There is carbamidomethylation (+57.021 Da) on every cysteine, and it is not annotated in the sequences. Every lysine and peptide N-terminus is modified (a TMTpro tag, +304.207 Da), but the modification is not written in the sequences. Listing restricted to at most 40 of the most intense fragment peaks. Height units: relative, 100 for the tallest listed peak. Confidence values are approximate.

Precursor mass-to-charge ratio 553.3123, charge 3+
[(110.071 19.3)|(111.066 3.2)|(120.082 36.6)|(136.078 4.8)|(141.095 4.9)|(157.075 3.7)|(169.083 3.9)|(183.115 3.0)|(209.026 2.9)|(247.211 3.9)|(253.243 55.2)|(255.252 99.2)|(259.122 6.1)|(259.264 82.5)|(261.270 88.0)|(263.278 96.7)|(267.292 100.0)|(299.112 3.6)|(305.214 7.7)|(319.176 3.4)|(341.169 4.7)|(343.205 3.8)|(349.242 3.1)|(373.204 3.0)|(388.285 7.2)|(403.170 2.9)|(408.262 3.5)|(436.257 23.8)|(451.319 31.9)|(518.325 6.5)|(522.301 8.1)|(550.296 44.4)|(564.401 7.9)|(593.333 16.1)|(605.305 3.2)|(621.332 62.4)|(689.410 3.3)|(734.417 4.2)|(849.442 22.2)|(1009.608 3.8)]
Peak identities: 451.319 is y1+ +K, 564.401 is y2+ +L, 436.257 is b1+ +M, 550.296 is b2+ +N, 621.332 is b3+ +A, 734.417 is b4+ +L, 849.442 is b5+ +D, 408.262 is a1+, 522.301 is a2+, 593.333 is a3+, 305.214 is tag ion
Matches:
#1 MNALDMNLK (0.99)
Elemental formula: C59[13C]14H126N14[15N]4O20S2 | Error: -2.3 ppm | Intensity explained: 26% | Bonds covered: 7 of 8 | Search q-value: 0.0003 | Neutral mass: 1656.915 Da

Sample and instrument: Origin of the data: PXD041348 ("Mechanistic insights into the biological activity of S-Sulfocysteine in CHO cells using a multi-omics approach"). Derived from Cricetulus griseus. Sample conditions: run type: fraction series; strain: CHO-K1 GS; material: cells; extract: tryptic peptides, high pH reversed-phase fraction; fraction: fraction 4. The proteins had been digested by trypsin. The spectra were recorded on timsTOF Pro.